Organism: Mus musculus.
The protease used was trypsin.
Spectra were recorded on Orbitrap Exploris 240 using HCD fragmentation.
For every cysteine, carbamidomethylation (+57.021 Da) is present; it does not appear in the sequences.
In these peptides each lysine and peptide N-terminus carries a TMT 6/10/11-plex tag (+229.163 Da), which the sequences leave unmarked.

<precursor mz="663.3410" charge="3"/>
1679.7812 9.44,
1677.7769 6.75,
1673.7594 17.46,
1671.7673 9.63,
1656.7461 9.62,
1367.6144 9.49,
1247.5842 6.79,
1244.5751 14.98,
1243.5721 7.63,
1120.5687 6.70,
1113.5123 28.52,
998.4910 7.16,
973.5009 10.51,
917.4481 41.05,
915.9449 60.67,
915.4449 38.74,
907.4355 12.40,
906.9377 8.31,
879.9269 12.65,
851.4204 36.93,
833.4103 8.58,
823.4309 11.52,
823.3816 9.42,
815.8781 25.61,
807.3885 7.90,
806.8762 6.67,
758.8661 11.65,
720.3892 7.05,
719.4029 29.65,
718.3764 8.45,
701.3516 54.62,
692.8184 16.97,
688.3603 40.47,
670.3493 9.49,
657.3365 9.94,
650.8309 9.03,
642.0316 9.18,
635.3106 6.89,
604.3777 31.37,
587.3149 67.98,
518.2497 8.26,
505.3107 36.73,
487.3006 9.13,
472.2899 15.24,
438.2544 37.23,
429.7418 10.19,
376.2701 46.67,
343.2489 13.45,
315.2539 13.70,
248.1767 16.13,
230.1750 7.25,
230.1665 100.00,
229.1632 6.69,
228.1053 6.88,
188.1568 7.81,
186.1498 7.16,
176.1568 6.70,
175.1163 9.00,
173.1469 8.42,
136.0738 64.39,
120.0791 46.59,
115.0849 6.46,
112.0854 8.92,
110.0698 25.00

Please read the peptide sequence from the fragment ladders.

The 3+ precursor at m/z 663.3410 corresponds to a neutral mass of 1987.001 Da.

The y series goes from the C-terminus, and its starting value is water plus a proton (19.018):
y1 376.2701: +357.2523 = K(+229.16)
y2 505.3107: +129.0406 = E
y3 604.3777: +99.0670 = V
y4 719.4029: +115.0252 = D
From the last y ion to the intact peptide (MH+): 1268.61 = a gap (residues unknown)

Take a proton (1.007) as the start and read the b series from the N-terminus:
b1 343.2489: +342.2416 = L/I with the terminal +229.16
b2 472.2899: +129.0410 = E
b3 587.3149: +115.0250 = D
b4 688.3603: +101.0454 = T
b5 851.4204: +163.0601 = Y
b6 998.4910: +147.0706 = F
b7 1113.5123: +115.0213 = D

The complement of y 719.4029 lies 156.10 from b 1113.5123: R

The sequence assigned to this spectrum is LEDTYFDRDVEK, and its computed mass is 1987.030 Da. The ladders do not distinguish L from I.

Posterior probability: 0.99
Annotated peaks: 112.0854 immonium R-NH3, 120.0791 immonium F, 136.0738 immonium Y, 230.1665 whole tag, 315.2539 a1, 343.2489 b1, 376.2701 y1, 429.7418 y5-NH3(2+), 438.2544 y5(2+), 472.2899 b2, 487.3006 y2-H2O, 505.3107 y2, 587.3149 b3, 604.3777 y3, 635.3106 b8(2+), 650.8309 y8(2+), 657.3365 parent-H2O(3+), 670.3493 b4-H2O, 688.3603 b4, 692.8184 b9(2+), 701.3516 y9(2+), 719.4029 y4, 758.8661 y10(2+), 806.8762 b11(2+), 823.3816 y11(2+), 823.4309 a5, 833.4103 b5-H2O, 851.4204 b5, 973.5009 y6-NH3, 998.4910 b6, 1113.5123 b7, 1120.5687 y7-NH3, 1367.6144 b9-NH3